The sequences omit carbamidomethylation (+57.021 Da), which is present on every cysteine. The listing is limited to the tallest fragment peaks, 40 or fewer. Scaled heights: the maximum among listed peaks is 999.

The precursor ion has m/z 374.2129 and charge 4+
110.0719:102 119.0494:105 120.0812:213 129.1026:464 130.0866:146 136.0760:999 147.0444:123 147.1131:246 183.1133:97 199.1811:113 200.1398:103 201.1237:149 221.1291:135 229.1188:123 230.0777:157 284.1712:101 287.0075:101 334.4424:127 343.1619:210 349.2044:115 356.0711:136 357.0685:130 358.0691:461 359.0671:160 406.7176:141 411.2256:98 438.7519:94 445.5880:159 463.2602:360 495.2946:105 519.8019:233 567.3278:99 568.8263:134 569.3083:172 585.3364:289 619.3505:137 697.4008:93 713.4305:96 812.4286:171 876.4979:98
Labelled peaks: 147.1131 -> y1+; 569.3083 -> y5+; 697.4008 -> y6+; 349.2044 -> y6++; 812.4286 -> y7+; 406.7176 -> y7++; 463.2602 -> y8++; 519.8019 -> y9++; 229.1188 -> b2+; 343.1619 -> b3+; 129.1026 -> y1-H2O+; 130.0866 -> y1-NH3+; 201.1237 -> a2+; 110.0719 -> imm H
Rank 1: LDNILLDKDGHIK (99%)
Mods: none
Theoretical neutral mass: 1492.8249 Da
Error: -1.6 ppm
Cleavages seen: 8 of 12
Protein: Protein kinase C theta type (PRKCQ, Q04759)
Protein positions: 507-519
Organism: Homo sapiens
Measured neutral mass: 1492.822 Da

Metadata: The analysed material came from Homo sapiens. Proteins were proteolysed with trypsin. Tandem mass spectra were obtained by HCD.